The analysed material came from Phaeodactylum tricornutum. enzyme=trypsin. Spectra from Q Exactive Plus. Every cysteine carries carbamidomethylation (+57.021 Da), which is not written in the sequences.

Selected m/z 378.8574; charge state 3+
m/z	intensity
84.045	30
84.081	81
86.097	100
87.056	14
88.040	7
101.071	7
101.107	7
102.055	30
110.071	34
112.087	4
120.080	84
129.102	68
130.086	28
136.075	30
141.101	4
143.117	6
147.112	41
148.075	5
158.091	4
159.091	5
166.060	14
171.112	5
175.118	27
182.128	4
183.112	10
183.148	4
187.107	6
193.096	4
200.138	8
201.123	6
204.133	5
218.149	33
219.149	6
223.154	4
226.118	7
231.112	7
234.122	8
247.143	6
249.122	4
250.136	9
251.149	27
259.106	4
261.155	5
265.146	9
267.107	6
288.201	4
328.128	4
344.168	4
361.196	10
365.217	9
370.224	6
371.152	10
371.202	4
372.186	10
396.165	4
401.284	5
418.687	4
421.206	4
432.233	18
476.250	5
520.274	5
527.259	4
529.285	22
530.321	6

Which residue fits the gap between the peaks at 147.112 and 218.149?
Gap 71.037: alanine (A), residue mass 71.037.

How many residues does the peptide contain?
Residue count: 9.

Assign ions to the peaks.
- imm(E-H2O), 84.045
- imm(K-NH3), 84.081
- imm(L/I), 86.097
- imm(N), 87.056
- imm(K), 101.107
- imm(E), 102.055
- imm(H), 110.071
- imm(F), 120.080
- y1-H2O, 129.102
- y1-NH3, 130.086
- y1, 147.112
- y3++, 183.112
- y2-H2O, 200.138
- y2-NH3, 201.123
- y2, 218.149
- a2, 223.154
- b2, 251.149
- internal HE, 267.107
- y3, 365.217
- y4-H2O, 476.250
- b4, 527.259

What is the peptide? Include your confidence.
IHEFNEFAK (prob. 0.99)

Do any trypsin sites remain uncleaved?
Zero.